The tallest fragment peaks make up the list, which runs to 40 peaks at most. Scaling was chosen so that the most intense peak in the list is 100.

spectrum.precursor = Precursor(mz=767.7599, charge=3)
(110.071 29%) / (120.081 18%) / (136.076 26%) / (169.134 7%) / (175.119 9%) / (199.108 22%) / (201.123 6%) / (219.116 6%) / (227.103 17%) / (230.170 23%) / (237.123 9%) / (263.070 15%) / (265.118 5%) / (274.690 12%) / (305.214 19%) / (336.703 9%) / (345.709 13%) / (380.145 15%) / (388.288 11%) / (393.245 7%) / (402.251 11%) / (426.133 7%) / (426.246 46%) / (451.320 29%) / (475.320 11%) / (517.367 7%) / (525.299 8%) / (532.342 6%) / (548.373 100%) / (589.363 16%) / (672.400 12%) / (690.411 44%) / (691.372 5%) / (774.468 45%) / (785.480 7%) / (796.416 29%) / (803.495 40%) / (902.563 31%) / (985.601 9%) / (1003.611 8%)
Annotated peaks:
451.320	y1+ +K(tmtpro)
548.373	y2+ +P
274.690	y2++
774.468	y4+ +PE
475.320	b2+ +(tmtpro)-GI
589.363	b3+ +N
690.411	b4+ +T
803.495	b5+ +L
902.563	b6+ +V
1003.611	b7+ +T
672.400	b4-H2O+
785.480	b5-H2O+
985.601	b7-H2O+
199.108	internal-PE-CO
201.123	internal-VT
227.103	internal-PE
237.123	internal-TY-CO
263.070	internal-DM(ox)
265.118	internal-TY
380.145	internal-TYD
426.133	internal-YDM(ox)
136.076	Y immonium
305.214	cleaved tag
Hits: {"(tmtpro)-GINTLVTYDM(ox)VPEPK(tmtpro)": "99%"}
Mods: a TMTpro tag on the N-terminus, oxidation on M10 and a TMTpro tag on K15
Formula: C91[13C]14H171N19[15N]4O31S
Calculated mass: 2300.2583 Da
Matched intensity: 68%
Backbone bonds with an ion: 9 of 14
Measured neutral mass: 2300.258 Da

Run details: Source organism: Homo sapiens. Enzymatic digestion was performed using trypsin. These are HCD spectra acquired on Orbitrap Exploris 480.